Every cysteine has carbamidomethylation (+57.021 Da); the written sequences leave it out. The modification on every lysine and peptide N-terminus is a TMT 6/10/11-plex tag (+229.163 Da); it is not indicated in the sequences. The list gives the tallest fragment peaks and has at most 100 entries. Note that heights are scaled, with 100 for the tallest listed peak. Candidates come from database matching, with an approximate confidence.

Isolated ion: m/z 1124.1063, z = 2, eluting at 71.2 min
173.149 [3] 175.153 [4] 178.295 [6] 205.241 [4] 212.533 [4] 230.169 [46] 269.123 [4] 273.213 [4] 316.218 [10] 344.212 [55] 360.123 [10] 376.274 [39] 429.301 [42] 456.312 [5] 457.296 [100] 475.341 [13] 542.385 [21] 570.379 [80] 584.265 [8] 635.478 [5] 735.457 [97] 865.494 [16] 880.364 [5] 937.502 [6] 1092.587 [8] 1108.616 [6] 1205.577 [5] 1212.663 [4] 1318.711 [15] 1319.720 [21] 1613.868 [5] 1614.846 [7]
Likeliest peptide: NLIPM(+15.99)DPNGLSDPYVK - 0.99
Modifications: oxidation on M5
Elemental formula: C95[13C]8H165N21[15N]2O30S
Theoretical neutral mass: 2246.2023 Da
Precursor mass error: -1.9 ppm
Share of listed intensity explained: 87%
Bonds covered: 7 of 15
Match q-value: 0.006
Neutral mass: 2246.198 Da
Interpreted peaks:
ion	m/z
y1+	376.274
y2+	475.341
y4+	735.457
y10+	1318.711
b1+	344.212
b2+	457.296
b3+	570.379
b6-CH4SO+	865.494
a1+	316.218
a2+	429.301
a3+	542.385
internal-PNG	269.123
internal-PM(+15.99)D	360.123
internal-PNGLSD	584.265
cleaved tag	230.169
y10+ isotope	1319.720

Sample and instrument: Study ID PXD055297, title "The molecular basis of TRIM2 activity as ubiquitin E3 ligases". The study's record names Homo sapiens and Mus musculus. Sample conditions: method: TMT isobaric labelling, high pH reversed-phase fractionation, nanoLC-MS/MS DDA; fraction: fraction 3. The peptides come from proteins digested with trypsin. Frag. method: HCD.